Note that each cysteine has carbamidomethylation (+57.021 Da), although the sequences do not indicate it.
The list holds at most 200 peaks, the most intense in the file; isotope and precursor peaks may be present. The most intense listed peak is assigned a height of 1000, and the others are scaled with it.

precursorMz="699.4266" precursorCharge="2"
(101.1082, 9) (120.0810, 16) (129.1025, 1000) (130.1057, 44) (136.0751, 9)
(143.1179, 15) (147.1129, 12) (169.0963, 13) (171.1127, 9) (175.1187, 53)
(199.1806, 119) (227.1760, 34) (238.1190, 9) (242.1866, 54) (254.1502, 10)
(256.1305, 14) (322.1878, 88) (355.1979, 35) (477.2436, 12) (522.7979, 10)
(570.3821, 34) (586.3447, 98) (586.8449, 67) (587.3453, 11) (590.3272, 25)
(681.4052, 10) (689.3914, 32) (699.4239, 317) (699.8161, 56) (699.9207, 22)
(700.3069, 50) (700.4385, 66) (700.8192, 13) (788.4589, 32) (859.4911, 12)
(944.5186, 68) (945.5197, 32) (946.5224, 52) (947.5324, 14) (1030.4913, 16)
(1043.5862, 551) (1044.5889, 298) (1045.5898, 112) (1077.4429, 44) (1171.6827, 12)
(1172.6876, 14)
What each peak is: 175.12 [y1 +R], 477.24 [y4 +NTS], 590.33 [y5 +I], 689.39 [y6 +V], 788.46 [y7 +V], 859.49 [y8 +A], 946.52 [y9 +S], 1043.59 [y10 +P], 1171.68 [y11 +K], 586.34 [y11^2], 227.18 [b2 +LL], 199.18 [a2], 699.42 [prec^2], 143.12 [internal-AV-CO], 171.11 [internal-AV], 238.12 [internal-PSA-H2O], 242.19 [internal-LK], 256.13 [internal-PSA], 355.20 [internal-PSAV], 101.11 [imm K], 586.84 [y11^2 13C], 587.35 [y11^2 13C2], 699.92 [prec^2 13C], 947.53 [y9 13C], 1044.59 [y10 13C], 1045.59 [y10 13C2], 1172.69 [y11 13C]
Peptide: LLKPSAVVINTSR (0.99)
Mods: none
Chemical formula: C62H112N18O18
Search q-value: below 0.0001

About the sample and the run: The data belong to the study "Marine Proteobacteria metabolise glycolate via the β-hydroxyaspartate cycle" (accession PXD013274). Origin (species): Paracoccus denitrificans PD1222. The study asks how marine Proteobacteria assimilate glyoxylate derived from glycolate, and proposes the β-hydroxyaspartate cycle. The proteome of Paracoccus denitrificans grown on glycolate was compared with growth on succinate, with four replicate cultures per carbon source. Mid-exponential cells in minimal medium with succinate or glycolate; SDS lysis with heat and sonication, TCEP reduction, iodoacetamide alkylation, SP3 cleanup, trypsin digestion, C18 desalting; LC-MS/MS on Q Exactive. Experimental condition: strain: PD1222; material: cells; time: mid-exponential phase; extract: SDS lysate, tryptic peptides (SP3). enzyme=trypsin. Measured on Q Exactive.